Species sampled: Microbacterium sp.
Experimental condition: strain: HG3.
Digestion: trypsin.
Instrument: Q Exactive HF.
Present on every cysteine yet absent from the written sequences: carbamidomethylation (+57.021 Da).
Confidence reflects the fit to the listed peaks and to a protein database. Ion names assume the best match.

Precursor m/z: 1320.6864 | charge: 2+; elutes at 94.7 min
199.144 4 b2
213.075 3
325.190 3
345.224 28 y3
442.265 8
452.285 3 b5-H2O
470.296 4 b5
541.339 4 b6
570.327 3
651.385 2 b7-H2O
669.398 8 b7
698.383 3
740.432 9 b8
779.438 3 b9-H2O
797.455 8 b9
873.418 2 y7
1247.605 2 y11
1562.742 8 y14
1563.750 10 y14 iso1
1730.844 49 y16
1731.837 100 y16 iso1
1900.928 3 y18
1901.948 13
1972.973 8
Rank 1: VVVTAAQAGIPAPAFSSSLSYYDGIR (prob. 90%)
Formula: C120H186N30O37
Precursor mass error: -0.5 ppm
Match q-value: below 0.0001